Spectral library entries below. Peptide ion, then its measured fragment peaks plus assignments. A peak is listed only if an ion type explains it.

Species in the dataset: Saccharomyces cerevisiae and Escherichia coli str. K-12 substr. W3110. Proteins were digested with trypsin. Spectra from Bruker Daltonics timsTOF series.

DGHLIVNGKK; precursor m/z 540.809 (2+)
(292.10 14.48) b3-H2O, (300.17 21.09) NGK internal, (310.12 100.00) b3, (332.22 15.25) y3,
(423.20 81.46) b4, (446.27 60.98) y4, (536.28 62.26) b5, (545.35 35.45) y5,
(658.43 69.49) y6, (749.38 14.36) b7, (771.51 85.22) y7, (965.59 27.95) y9
Probability correct: 0.99

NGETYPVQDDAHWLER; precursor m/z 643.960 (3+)
(301.12 10.32) b3, (304.16 2.67) y2, (325.18 4.12) PVQ internal, (417.24 2.93) y3,
(555.24 3.57) PVQDD internal, (576.27 2.47) y9-H2O²⁺, (576.76 5.35) y9-NH3²⁺, (603.33 7.81) y4,
(674.32 2.63) y11-H2O²⁺, (740.38 4.68) y5, (815.39 3.62) y13²⁺, (926.45 6.75) y7,
(1041.47 6.20) y8, (1169.53 41.28) y9, (1268.59 17.35) y10, (1348.65 6.04) y11-NH3,
(1365.65 100.00) y11, (1611.75 5.62) y13-H2O
Probability correct: 0.99

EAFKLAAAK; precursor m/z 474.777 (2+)
(289.18 28.52) y3, (292.69 16.46) y6-NH3²⁺, (360.22 84.56) y4, (571.32 21.02) b5-H2O,
(601.40 69.72) y6, (642.36 42.72) b6-H2O, (660.37 30.12) b6, (713.39 19.94) b7-H2O,
(748.46 100.00) y7, (802.43 38.82) b8, (819.51 37.48) y8
Probability correct: 0.99